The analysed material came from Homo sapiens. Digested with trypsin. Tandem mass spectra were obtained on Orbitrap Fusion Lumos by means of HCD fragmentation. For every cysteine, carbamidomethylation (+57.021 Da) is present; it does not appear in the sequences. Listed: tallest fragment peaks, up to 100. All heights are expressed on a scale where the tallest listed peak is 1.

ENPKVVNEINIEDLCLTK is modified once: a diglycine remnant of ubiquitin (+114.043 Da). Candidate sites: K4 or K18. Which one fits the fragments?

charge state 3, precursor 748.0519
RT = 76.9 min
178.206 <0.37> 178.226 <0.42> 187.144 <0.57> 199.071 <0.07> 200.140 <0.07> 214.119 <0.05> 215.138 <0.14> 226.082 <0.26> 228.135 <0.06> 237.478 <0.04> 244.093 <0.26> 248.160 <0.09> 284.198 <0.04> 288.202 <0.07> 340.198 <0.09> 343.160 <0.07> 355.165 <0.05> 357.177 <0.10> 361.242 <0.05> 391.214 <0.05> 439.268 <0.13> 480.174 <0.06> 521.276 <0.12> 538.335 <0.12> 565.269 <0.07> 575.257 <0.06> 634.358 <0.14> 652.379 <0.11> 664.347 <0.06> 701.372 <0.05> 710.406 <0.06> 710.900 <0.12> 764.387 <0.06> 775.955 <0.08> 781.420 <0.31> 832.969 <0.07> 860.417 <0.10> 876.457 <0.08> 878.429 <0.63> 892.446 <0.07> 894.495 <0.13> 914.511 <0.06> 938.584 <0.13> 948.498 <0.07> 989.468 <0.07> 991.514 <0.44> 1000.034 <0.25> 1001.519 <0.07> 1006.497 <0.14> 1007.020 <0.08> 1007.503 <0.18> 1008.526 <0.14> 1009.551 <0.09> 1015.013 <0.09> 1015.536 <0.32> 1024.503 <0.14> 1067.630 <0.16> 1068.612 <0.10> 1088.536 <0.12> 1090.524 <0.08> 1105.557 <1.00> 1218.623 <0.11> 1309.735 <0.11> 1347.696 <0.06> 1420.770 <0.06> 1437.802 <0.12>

The modification is on K4: ENPK[+114.0429]VVNEINIEDLCLTK. With the modification on K4 there is a fit to y5+ at 634.358, y7+ at 878.429 and b8+ at 1024.503; with it on K18 there is not.

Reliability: 99%
Peak annotations: internal LT-CO (187.144), internal IN-CO (200.140), internal VN (214.119), internal LT (215.138), b2-H2O+ (226.082), internal IN (228.135), b2+ (244.093), y2+ (248.160), internal PK[+114.0429] (340.198), internal VNE (343.160), internal NEI (357.177), y3+ (361.242), b6++ (391.214), internal PK[+114.0429]V (439.268), y4+ (521.276), internal PK[+114.0429]VV (538.335), b4-H2O+ (565.269), y5+ (634.358), internal PK[+114.0429]VVN (652.379), b5-H2O+ (664.347), b6-NH3+ (764.387), b6+ (781.420), y7-H2O+ (860.417), y7+ (878.429), y8+ (991.514), y16++ (1000.034), b8-H2O+ (1006.497), b8-H2O+ isotope (1007.503), b8+ (1024.503), y9-NH3+ (1088.536), y9+ (1105.557), y11+ (1347.696)